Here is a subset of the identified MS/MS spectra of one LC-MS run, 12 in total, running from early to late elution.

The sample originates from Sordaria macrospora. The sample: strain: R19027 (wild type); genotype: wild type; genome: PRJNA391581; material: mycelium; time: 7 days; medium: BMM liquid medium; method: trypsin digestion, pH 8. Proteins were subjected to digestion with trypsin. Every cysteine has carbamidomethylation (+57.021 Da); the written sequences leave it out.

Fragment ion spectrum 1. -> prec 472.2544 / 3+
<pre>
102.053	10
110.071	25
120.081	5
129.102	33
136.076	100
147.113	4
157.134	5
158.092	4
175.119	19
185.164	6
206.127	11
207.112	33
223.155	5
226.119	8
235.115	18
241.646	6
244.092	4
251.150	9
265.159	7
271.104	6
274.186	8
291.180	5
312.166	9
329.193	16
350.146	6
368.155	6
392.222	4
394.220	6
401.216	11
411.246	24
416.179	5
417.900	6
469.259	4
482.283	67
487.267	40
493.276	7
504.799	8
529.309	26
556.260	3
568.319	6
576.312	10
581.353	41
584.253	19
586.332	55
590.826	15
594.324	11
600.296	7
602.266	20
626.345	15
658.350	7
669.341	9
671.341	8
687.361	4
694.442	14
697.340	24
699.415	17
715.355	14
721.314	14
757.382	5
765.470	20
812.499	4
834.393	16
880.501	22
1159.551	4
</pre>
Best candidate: YAGDKDALVAHVR
Conf.: 99%
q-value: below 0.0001
Organism: Sordaria macrospora
Stretches of unproven order: G3-D4
Matched peaks:
110.071: imm. H
136.076: imm. Y
158.092: y1-NH3+
175.119: y1+
206.127: y3++
207.112: a2+
241.646: y4++
244.092: internal AGD
274.186: y2+
291.180: y5++
394.220: y3-NH3+
411.246: y3+
416.179: internal GDKD
417.900: y12+++
482.283: y4+
504.799: y9++
581.353: y5+
590.826: y11++
626.345: y12++
694.442: y6+
721.314: b7+
765.470: y7+
834.393: b8+
880.501: y8+
Probably co-isolated: ETHPHIIVGTPGR (3+, m/z 471.92): y3+ 329.193, b3+ 368.155, y6+ 586.332, b5+ 602.266, y7+ 699.415, b6+ 715.355, y8+ 812.499

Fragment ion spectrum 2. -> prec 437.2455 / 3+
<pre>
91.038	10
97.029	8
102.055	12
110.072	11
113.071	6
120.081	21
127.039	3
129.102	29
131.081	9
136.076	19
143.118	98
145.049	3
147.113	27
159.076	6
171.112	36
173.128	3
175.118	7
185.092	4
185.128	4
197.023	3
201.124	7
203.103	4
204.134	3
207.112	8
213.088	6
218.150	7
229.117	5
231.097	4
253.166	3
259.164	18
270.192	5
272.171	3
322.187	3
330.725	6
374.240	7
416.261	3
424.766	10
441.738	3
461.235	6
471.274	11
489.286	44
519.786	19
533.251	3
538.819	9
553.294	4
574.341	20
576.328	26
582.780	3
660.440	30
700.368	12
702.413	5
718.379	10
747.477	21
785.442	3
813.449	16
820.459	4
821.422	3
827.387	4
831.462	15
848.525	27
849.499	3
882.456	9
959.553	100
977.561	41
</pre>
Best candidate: GTIRPPGGIENAK
Conf.: 90%
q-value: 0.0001
Organism: Sordaria macrospora
Stretches of unproven order: G1-T2, P5-I9, E10-N11
Matched peaks:
102.055: imm. E
129.102: y1-H2O+
131.081: a2+
147.113: y1+
159.076: b2+
201.124: y2-NH3+
218.150: y2+
441.738: y9++
461.235: y4+
519.786: y10++
576.328: y11++
849.499: b9+

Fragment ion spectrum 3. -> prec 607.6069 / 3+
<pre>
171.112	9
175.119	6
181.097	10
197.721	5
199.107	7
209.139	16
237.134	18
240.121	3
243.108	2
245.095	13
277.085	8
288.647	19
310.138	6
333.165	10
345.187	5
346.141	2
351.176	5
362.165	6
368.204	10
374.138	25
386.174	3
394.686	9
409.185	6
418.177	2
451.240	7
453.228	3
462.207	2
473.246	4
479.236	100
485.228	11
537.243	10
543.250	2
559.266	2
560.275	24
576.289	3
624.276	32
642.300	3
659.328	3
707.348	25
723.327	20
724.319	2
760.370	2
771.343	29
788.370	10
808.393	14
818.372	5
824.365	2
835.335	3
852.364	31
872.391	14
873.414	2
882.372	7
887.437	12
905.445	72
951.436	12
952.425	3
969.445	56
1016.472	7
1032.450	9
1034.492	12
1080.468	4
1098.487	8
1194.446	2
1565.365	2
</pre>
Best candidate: HVNQPM(ox)EPTFSQSM(ox)R
Conf.: 99%
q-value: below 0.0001
Organism: Sordaria macrospora
Stretches of unproven order: H1-V2, S13-M14
Matched peaks:
171.112: internal PT-CO
175.119: y1+
181.097: internal PT-H2O
199.107: internal PT
209.139: a2+
237.134: b2+
240.121: b4++
243.108: internal NQ
245.095: internal PM(ox)
277.085: internal M(ox)E
288.647: b5++
333.165: b3-H2O+
345.187: y3-CH4SO+
351.176: b3+
362.165: b6++
374.138: internal PM(ox)E
386.174: y6++
409.185: y3+
418.177: b7-NH3++
451.240: a4+
453.228: y8-CH4SO++
462.207: b4-NH3+
473.246: y4-CH4SO+
479.236: b4+
485.228: y8++
537.243: y4+
559.266: b5-NH3+
560.275: y5-CH4SO+
576.289: b5+
624.276: y5+
659.328: b6-CH4SO+
707.348: y6-CH4SO+
723.327: b6+
771.343: y6+
788.370: b7-CH4SO+
808.393: y7-CH4SO+
824.365: a7+
835.335: b7-NH3+
852.364: b7+
872.391: y7+
905.445: y8-CH4SO+
951.436: y8-H2O+
952.425: y8-NH3+
969.445: y8+
1032.450: b9-H2O+
1034.492: y9-CH4SO+
1080.468: y9-H2O+
1098.487: y9+

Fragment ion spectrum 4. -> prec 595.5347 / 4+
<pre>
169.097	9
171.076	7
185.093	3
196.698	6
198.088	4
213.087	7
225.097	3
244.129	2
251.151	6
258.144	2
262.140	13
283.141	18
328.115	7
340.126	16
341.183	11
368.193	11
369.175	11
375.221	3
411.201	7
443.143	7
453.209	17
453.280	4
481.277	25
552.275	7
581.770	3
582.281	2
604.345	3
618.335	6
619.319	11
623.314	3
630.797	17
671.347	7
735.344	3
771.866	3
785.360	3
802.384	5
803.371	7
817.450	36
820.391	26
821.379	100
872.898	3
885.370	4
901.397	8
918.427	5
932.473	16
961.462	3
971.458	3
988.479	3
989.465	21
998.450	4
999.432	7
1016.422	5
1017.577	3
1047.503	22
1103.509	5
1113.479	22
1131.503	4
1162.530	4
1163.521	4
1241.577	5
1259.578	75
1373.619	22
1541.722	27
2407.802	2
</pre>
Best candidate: QSAVLHSDPANPDDDGRTQLDK
Conf.: 90%
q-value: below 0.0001
Organism: Sordaria macrospora
Stretches of unproven order: Q1-D8, P9-A10, G16-Q19, D21-K22
Matched peaks:
169.097: internal PA
185.093: internal DP-CO
198.088: b2-H2O+
213.087: internal DP
225.097: internal HS
244.129: y2-H2O+
251.151: internal LH
258.144: internal SAV
262.140: y2+
283.141: internal PAN
328.115: internal PDD
340.126: internal HSD
368.193: b4-H2O+
369.175: b4-NH3+
375.221: y3+
443.143: internal PDDD
453.209: internal LHSD
481.277: b5-H2O+
581.770: y10++
618.335: b6-H2O+
619.319: b6-NH3+
817.450: y7+
820.391: b8-H2O+
821.379: b8-NH3+
918.427: b9-NH3+
932.473: y8+
988.479: b10-H2O+
989.465: b10-NH3+
1047.503: y9+
1103.509: b11-NH3+
1162.530: y10+
1241.577: y11-H2O+
1259.578: y11+
1373.619: y12+
1541.722: y14+

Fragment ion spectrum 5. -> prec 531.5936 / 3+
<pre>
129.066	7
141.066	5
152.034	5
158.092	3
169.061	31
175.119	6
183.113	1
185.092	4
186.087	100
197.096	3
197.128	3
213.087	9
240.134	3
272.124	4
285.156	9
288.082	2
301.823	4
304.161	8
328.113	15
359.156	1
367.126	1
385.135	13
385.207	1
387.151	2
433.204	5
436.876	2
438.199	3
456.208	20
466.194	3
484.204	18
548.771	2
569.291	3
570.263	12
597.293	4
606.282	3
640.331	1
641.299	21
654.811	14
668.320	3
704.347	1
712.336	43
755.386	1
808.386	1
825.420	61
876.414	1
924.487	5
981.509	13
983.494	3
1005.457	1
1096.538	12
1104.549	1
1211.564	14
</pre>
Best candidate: GQVPDDGVIAAHEER
Conf.: 99%
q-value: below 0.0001
Organism: Sordaria macrospora
Stretches of unproven order: G1-Q2
Matched peaks:
158.092: a2+
169.061: b2-NH3+
175.119: y1+
185.092: internal PD-CO
186.087: b2+
197.128: internal VP
213.087: internal PD
272.124: internal DGV
285.156: b3+
288.082: internal DDG
304.161: y2+
328.113: internal PDD
385.135: internal PDDG
385.207: internal DGVI
387.151: internal DDGV
433.204: y3+
436.876: y12+++
484.204: internal PDDGV
548.771: y10++
570.263: y4+
606.282: y11++
641.299: y5+
654.811: y12++
704.347: y13++
712.336: y6+
808.386: y7-NH3+
825.420: y7+
924.487: y8+
981.509: y9+
1096.538: y10+
1211.564: y11+

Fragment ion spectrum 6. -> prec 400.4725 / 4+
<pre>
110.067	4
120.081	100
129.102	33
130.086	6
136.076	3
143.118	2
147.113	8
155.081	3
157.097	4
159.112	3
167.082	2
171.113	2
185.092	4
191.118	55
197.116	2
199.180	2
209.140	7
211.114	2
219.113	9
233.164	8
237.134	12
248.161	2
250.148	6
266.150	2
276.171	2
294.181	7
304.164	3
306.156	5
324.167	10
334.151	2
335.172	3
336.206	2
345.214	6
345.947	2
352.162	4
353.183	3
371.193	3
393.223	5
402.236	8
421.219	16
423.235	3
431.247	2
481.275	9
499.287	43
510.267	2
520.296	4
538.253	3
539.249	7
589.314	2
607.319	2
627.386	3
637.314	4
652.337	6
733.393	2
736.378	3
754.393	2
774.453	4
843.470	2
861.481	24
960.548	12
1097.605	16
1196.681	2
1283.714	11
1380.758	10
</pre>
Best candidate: AFPSVHVSFKPGPTK
Conf.: 99%
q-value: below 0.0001
Organism: Sordaria macrospora
Stretches of unproven order: A1-F2
Matched peaks:
120.081: imm. F
129.102: y1-H2O+
130.086: y1-NH3+
147.113: y1+
155.081: internal PG
157.097: internal PS-CO
167.082: internal PS-H2O
185.092: internal PS
191.118: a2+
209.140: internal VH-CO
219.113: b2+
237.134: internal VH
248.161: y2+
250.148: y5++
276.171: internal FK
306.156: internal SVH-H2O
324.167: internal SVH
336.206: internal VHV
345.214: y3+
345.947: y13++++
353.183: internal PGPT
402.236: y4+
421.219: internal PSVH
423.235: internal SVHV
431.247: y8++
481.275: y5-H2O+
499.287: y5+
607.319: internal PSVHVS
627.386: y6+
774.453: y7+
843.470: y8-H2O+
861.481: y8+
960.548: y9+
1097.605: y10+
1196.681: y11+
1283.714: y12+
1380.758: y13+

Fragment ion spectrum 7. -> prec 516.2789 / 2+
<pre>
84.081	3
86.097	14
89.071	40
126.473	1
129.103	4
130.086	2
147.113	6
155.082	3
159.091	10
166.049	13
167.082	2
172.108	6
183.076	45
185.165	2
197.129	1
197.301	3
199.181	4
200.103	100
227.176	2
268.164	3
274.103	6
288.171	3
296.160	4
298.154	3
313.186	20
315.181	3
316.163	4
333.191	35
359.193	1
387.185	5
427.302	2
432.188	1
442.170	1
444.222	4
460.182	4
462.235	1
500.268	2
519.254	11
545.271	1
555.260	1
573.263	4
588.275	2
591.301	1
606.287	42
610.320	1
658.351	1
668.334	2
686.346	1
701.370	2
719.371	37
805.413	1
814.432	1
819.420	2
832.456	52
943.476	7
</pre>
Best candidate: AQLLSGEWK
Conf.: 99%
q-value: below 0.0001
Organism: Sordaria macrospora
Stretches of unproven order: A1-Q2
Matched peaks:
84.081: imm. K-NH3
86.097: imm. L/I
129.103: y1-H2O+
130.086: y1-NH3+
147.113: y1+
159.091: imm. W
172.108: a2+
183.076: b2-NH3+
199.181: internal LL-CO
200.103: b2+
227.176: internal LL
274.103: internal SGE
296.160: b3-NH3+
313.186: b3+
315.181: y2-H2O+
316.163: y2-NH3+
333.191: y2+
387.185: internal LSGE
444.222: y3-H2O+
460.182: internal SGEW
462.235: y3+
519.254: y4+
588.275: y5-H2O+
606.287: y5+
719.371: y6+
832.456: y7+

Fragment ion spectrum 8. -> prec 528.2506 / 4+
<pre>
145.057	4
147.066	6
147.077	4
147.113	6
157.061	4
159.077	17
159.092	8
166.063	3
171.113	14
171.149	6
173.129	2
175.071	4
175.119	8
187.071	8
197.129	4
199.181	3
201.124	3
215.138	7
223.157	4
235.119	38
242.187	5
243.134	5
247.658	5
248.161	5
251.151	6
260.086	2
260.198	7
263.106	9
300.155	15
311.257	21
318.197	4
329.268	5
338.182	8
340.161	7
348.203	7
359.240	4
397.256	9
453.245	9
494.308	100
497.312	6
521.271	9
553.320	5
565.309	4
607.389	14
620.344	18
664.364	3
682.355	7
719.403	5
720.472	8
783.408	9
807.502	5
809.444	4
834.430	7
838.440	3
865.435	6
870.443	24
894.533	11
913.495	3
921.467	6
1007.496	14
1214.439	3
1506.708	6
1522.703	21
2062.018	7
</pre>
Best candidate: ASSGDSGDHDWTSSLIPHLK
Conf.: 90%
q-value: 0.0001
Organism: Sordaria macrospora
Stretches of unproven order: A1-S2, S3-T12
Matched peaks:
147.113: y1+
159.077: b2+
159.092: imm. W
242.187: y2-H2O+
247.658: y4++
260.086: internal SGD
260.198: y2+
348.203: internal IPH
397.256: y3+
494.308: y4+
607.389: y5+
720.472: y6+
807.502: y7+
894.533: y8+
Probably co-isolated: TTHIPLSDVVCLTK (3+, m/z 528.62): y2+ 248.161, b3+ 340.161, b4+ 453.245, y4+ 521.271, y5+ 620.344, b8+ 865.435, y8+ 921.467

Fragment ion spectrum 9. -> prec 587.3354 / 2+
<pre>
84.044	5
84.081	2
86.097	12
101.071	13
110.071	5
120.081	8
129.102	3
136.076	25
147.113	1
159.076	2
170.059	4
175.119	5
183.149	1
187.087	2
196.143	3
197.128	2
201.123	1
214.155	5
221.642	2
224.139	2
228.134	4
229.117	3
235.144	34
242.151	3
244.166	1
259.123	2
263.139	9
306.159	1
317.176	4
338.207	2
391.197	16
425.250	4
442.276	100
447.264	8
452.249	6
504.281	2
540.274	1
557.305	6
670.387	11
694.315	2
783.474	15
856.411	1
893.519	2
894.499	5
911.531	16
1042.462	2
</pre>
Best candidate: YVQILDPGIR
Conf.: 99%
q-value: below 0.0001
Organism: Sordaria macrospora
Stretches of unproven order: Y1-V2, P7-I9
Matched peaks:
84.044: imm. Q-NH3
86.097: imm. L/I
101.071: imm. Q
136.076: imm. Y
175.119: y1+
201.123: internal LD-CO
214.155: internal QI-CO
228.134: internal VQ
229.117: internal LD
235.144: a2+
242.151: internal QI
263.139: b2+
391.197: b3+
425.250: y4-NH3+
442.276: y4+
447.264: y8-H2O++
504.281: b4+
540.274: y5-NH3+
557.305: y5+
670.387: y6+
783.474: y7+
893.519: y8-H2O+
894.499: y8-NH3+
911.531: y8+

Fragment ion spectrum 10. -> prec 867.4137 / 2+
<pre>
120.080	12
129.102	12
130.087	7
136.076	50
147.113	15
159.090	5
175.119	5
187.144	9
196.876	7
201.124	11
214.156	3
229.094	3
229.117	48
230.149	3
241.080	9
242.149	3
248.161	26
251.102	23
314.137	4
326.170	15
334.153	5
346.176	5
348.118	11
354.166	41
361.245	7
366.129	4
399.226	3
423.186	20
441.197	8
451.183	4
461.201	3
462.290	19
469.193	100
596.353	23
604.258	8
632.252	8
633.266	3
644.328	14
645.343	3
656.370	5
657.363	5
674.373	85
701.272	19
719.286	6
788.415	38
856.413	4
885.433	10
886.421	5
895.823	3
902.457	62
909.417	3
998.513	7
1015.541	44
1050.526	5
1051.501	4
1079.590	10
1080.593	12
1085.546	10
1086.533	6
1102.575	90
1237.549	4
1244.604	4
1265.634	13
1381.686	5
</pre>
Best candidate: (pyro)-QEIDYSLNNPDTLTK
Conf.: 99%
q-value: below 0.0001
Organism: Sordaria macrospora
Stretches of unproven order: Q1-E2, P10-D11
Matched peaks:
129.102: y1-H2O+
130.087: y1-NH3+
136.076: imm. Y
147.113: y1+
201.124: internal SL
229.094: internal NN
229.117: internal ID
230.149: y2-H2O+
241.080: b2+
248.161: y2+
251.102: internal YS
314.137: internal PDT
326.170: a3+
348.118: internal DYS-H2O
354.166: b3+
361.245: y3+
366.129: internal DYS
441.197: a4+
451.183: b4-H2O+
462.290: y4+
469.193: b4+
604.258: a5+
632.252: b5+
674.373: y6+
701.272: b6-H2O+
719.286: b6+
788.415: y7+
885.433: y8-NH3+
902.457: y8+
998.513: y9-NH3+
1015.541: y9+
1085.546: y10-NH3+
1102.575: y10+
1265.634: y11+

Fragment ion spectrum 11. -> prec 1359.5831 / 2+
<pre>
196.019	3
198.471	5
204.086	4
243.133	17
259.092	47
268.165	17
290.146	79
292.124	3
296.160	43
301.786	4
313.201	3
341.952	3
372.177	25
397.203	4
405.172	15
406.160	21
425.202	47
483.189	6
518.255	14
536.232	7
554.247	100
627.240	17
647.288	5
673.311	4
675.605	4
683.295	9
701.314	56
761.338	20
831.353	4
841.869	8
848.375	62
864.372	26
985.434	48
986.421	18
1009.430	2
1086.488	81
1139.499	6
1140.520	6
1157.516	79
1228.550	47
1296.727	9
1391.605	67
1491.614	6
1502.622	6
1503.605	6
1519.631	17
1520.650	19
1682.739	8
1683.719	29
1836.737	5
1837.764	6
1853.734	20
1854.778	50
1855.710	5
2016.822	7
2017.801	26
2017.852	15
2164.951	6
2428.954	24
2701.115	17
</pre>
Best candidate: (pyro)-QAIEEFYGDYQYAATHSNELDDR
Conf.: 99%
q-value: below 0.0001
Organism: Sordaria macrospora
Stretches of unproven order: Q1-I3, G8-D9, Y10-Q11, D22-R23
Matched peaks:
243.133: internal IE
259.092: internal EE
268.165: a3+
290.146: y2+
296.160: b3+
372.177: internal IEE
405.172: y3+
406.160: internal EEF
425.202: b4+
483.189: internal FYGD
518.255: y4+
536.232: b5-H2O+
554.247: b5+
647.288: y5+
683.295: b6-H2O+
701.314: b6+
761.338: y6+
831.353: y7-NH3+
841.869: y14++
848.375: y7+
864.372: b7+
985.434: y8+
1009.430: y17++
1086.488: y9+
1139.499: y10-H2O+
1157.516: y10+
1228.550: y11+
1391.605: y12+
1682.739: y14+
1837.764: y16-NH3+
1854.778: y16+
2017.852: y17+

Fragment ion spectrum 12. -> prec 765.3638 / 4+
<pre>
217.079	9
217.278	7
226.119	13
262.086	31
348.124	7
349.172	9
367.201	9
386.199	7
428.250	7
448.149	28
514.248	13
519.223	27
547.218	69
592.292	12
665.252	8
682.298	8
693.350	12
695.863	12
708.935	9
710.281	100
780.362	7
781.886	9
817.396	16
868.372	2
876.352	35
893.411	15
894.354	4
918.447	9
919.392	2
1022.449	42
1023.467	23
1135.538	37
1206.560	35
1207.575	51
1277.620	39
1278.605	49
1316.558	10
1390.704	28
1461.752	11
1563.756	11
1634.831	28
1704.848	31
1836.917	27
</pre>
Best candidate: NM(ox)ADVYPSLSEMAATALAALEEATKDSDK
Conf.: 99%
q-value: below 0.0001
Organism: Sordaria macrospora
Stretches of unproven order: N1-M2, A3-D4, P7-S8, L9-E11, E22-A23, K25-D26, S27-K29
Matched peaks:
217.079: internal SE
262.086: b2+
348.124: internal SEM
349.172: y3+
448.149: b4+
514.248: internal PSLSE
519.223: a5+
547.218: b5+
592.292: y5+
693.350: y6+
695.863: y13++
710.281: b6+
781.886: y15++
876.352: b8-H2O+
893.411: y8+
894.354: b8+
918.447: y18++
1022.449: y9+
1135.538: y10+
1277.620: y12+
1390.704: y13+
1461.752: y14+
1704.848: y17+